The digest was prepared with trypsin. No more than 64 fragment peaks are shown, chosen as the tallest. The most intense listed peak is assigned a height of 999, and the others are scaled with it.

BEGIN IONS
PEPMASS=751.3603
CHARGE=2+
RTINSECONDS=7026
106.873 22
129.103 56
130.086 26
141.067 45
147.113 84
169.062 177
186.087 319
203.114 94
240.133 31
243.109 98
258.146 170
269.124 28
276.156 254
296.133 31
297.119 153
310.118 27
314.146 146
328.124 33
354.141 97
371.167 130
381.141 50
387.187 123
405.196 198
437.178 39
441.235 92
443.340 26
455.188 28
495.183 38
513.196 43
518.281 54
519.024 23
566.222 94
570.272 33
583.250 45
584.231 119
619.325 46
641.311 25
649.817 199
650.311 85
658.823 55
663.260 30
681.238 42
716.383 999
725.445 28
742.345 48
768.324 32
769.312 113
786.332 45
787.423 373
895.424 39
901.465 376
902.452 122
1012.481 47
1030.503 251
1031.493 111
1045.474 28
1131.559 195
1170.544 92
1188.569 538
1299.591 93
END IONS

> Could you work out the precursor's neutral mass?
M = (m/z − 1.00728) × 2 = 1500.706 Da.

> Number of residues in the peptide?
A total of 14 residues.

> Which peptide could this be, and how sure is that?
ANQGTENAPTLEEK (99%)

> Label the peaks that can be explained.
* 147.113 = y1
* 276.156 = y2
* 405.196 = y3
* 518.281 = y4
* 619.325 = y5
* 716.383 = y6
* 787.423 = y7
* 901.465 = y8
* 1030.503 = y9
* 1131.559 = y10
* 1188.569 = y11
* 658.823 = y12(2+)
* 186.087 = b2
* 314.146 = b3
* 371.167 = b4
* 786.332 = b8
* 129.103 = y1-18
* 130.086 = y1-17
* 258.146 = y2-18
* 387.187 = y3-18
* 1012.481 = y9-18
* 1170.544 = y11-18
* 1299.591 = y12-17
* 649.817 = y12-18(2+)
* 650.311 = y12-17(2+)
* 169.062 = b2-17
* 296.133 = b3-18
* 297.119 = b3-17
* 354.141 = b4-17
* 455.188 = b5-17
* 583.250 = b6-18
* 584.231 = b6-17
* 768.324 = b8-18
* 769.312 = b8-17
* 742.345 = precursor-18(2+)
* 243.109 = NQ internal
* 441.235 = PTLE internal

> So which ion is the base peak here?
m/z 716.383 is due to y6, that is, the last 6 residues (PTLEEK), charge 1+.

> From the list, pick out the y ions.
y1, y2, y3, y4, y5, y6, y7, y8, y9, y10, y11 and y12.

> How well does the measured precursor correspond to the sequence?
m/z calculated: 751.3601. Resulting error: +0.3 ppm.